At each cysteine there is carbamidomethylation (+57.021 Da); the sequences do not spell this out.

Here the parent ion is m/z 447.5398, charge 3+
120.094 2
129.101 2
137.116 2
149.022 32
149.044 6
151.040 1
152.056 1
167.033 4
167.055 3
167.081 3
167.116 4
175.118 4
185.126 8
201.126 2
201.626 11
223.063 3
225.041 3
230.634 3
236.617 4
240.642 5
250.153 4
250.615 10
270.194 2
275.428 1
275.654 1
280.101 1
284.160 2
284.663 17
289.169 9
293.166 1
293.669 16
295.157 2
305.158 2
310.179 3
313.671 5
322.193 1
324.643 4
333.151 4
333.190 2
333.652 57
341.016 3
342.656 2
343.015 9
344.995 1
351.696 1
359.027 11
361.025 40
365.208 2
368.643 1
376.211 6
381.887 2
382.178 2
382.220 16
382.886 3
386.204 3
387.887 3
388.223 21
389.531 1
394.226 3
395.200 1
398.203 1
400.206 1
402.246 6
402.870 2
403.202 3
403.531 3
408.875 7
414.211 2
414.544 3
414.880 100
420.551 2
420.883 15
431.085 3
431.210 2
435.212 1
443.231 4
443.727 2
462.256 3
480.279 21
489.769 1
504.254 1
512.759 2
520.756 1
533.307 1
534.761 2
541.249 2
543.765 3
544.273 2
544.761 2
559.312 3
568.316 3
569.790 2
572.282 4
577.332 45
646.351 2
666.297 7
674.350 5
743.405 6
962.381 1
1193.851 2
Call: R[Label:13C(6)15N(4)]R[Label:13C(6)15N(4)]S[Phospho]PS[Phospho]PPPTR[Label:13C(6)15N(4)] - 0.99
Mods: a heavy SILAC label on R1, a heavy SILAC label on R2, phosphorylation on S3, phosphorylation on S5 and a heavy SILAC label on R10 | Monoisotopic mass: 1339.5942 Da | Error: +2.5 ppm | Share of listed intensity explained: 45% | Backbone bonds with an ion: 5 of 9 | Source protein: Serine/arginine repetitive matrix protein 1 (SRRM1, Q8IYB3) | Taxon: Homo sapiens | Observed mass: 1339.598 Da
Fragment annotation: prec-98^3 at 414.880 | b(5)-98^2 at 333.652 | y(5) at 577.332 | y(4) at 480.279 | b(3)-98^2 at 201.626 | b(3)^2 at 250.615 | y(5)^2 at 289.169 | y(1) at 185.126 | b(5)-98 at 666.297 | b(3)-98 at 402.246 | y(7)-98 at 743.405 | y(4)^2 at 240.642 | b(2)^2 at 167.116 | b(4)-98^2 at 250.153 | y(6)-98 at 646.351 | b(6)-98^2 at 382.178

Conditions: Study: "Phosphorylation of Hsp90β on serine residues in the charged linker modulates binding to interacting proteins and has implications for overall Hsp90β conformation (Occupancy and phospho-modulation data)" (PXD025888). Biological source: Homo sapiens. Data were collected on Orbitrap Fusion.